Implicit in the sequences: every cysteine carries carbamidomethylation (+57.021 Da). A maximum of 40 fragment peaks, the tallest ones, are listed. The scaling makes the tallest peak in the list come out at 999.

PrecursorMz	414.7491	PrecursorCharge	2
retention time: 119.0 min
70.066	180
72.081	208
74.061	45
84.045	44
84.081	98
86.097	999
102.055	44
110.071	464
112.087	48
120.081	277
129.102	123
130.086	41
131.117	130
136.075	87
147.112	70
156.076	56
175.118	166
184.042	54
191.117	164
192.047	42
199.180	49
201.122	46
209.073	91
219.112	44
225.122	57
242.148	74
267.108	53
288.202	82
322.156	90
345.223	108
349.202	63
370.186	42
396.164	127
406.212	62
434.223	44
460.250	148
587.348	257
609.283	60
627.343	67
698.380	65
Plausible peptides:
1. LQGLELR [75%]
2. QLADLLR [10%]
Another sequence also explains some of the peaks.
Observed mass: 827.484 Da
Peak annotations for the first candidate: {"84.045": "imm E-H2O", "86.097": "imm L/I", "102.055": "imm E", "112.087": "imm R-NH3", "175.118": "y_1", "225.122": "b_2-NH3", "242.148": "b_2", "288.202": "y_2", "349.202": "y_6-H2O^2", "587.348": "y_5", "698.380": "y_6-NH3"}

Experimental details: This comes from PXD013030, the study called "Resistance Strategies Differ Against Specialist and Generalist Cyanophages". Experimental condition: organism: Synechococcus; treatment: cyanophage infection. For digestion, trypsin was used. Fragmentation was carried out by HCD, with Q Exactive as the instrument.